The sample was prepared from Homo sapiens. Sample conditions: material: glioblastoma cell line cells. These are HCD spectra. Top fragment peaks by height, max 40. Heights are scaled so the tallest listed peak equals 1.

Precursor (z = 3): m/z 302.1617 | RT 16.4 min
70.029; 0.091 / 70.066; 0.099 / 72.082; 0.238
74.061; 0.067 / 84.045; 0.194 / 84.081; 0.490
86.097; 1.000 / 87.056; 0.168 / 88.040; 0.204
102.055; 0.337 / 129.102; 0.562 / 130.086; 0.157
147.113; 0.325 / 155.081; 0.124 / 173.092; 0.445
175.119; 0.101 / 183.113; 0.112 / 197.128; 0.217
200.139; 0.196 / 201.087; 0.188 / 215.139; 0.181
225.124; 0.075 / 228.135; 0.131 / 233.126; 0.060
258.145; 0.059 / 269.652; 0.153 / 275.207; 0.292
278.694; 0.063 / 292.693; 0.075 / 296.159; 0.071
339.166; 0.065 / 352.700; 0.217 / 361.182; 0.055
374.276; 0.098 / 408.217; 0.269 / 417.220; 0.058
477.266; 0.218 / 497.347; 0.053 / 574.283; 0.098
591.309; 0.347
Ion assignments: 74.061 [y1²⁺], 84.045 [Imm-E-H2O], 84.081 [Imm-K-NH3], 86.097 [Imm-L/I], 87.056 [Imm-N], 88.040 [Imm-D], 102.055 [Imm-E], 129.102 [y1-H2O], 130.086 [y1-NH3], 147.113 [y1], 173.092 [a2], 200.139 [LN-CO internal], 201.087 [b2], 228.135 [LN internal], 275.207 [y2], 296.159 [y5²⁺], 352.700 [y6²⁺], 408.217 [y7-H2O²⁺], 417.220 [y7²⁺], 477.266 [y4], 574.283 [y5-NH3], 591.309 [y5]
Sequence: AELNSDKK
Confidence: strong
Modifications: none
Molecular formula: C37H65N11O15
Mass error: -3.2 ppm
Intensity explained: 76%
Protein: AP-1 complex subunit beta-1 (AP1B1, Q10567)
Protein positions: 20-27
Organism: Homo sapiens
Residues whose order the peaks leave open: S5-D6